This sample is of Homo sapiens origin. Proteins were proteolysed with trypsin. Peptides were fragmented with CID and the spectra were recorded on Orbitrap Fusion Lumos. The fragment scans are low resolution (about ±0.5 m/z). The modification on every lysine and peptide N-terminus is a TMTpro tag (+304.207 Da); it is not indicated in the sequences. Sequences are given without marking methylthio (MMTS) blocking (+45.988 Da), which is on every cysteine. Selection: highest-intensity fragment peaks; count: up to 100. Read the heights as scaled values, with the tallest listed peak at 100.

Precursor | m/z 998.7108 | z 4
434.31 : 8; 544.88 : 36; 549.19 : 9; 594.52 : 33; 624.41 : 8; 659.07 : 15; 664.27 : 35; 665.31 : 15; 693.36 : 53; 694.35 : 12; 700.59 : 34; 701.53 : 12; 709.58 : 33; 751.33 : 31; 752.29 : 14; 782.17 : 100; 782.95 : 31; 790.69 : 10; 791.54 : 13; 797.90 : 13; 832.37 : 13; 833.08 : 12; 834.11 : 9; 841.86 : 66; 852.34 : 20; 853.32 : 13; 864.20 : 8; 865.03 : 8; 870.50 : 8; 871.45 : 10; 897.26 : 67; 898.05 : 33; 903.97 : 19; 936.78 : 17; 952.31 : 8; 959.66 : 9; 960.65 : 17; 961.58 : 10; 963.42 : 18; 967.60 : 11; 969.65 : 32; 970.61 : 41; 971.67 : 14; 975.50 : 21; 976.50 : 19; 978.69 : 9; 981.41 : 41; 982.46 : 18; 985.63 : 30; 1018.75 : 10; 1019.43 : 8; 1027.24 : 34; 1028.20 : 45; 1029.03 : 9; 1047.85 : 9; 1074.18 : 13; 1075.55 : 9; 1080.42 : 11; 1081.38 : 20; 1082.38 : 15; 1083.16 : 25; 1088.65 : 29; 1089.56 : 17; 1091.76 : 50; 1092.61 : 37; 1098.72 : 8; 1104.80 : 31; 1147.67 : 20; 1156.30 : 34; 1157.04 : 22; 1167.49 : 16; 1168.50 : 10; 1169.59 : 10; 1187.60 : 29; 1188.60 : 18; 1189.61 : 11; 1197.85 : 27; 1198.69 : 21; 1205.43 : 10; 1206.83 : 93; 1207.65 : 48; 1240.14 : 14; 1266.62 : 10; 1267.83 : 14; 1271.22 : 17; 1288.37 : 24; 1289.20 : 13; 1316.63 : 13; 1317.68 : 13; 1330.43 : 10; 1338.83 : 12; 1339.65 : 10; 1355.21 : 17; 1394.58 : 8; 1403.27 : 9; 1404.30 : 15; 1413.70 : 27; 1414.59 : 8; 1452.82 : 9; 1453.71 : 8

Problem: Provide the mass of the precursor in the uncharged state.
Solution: Neutral mass: 3990.814 Da; formula: (m/z − 1.00728) × 4.

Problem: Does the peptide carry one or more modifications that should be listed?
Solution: No modification to report.

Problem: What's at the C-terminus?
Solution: Arginine, R.

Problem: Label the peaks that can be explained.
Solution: 1206.83 y23²⁺ | 693.36 b3 | 1091.76 y21²⁺ | 981.41 y9 | 664.27 y6 | 1156.30 y22²⁺ | 1027.24 y20²⁺ | 969.65 y19²⁺ | 751.33 y7 | 1187.60 b8 | 1088.65 b7 | 975.50 b6 | 852.34 y8 | 963.42 y9-H2O | 1188.60 b8 M+1 | 982.46 y9 M+1 | 1089.56 b7 M+1 | 1167.49 y11 | 665.31 y6 M+1 | 1404.30 b23-H2O²⁺ | 752.29 y7 M+1 | 1317.68 b9 M+1 | 853.32 y8 M+1 | 1316.63 b9 | 694.35 b3 M+1 | 1338.83 y25²⁺ | 1080.42 y10 | 1168.50 y11 M+1 | 1266.62 y12 | 1403.27 y26²⁺ | 1452.82 y27²⁺ or y14 | 549.19 y5 | 434.31 y4

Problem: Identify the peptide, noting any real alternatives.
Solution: MQEPGQIVETYTEEDPEGAMSVVSVETSDDGTTR [firm]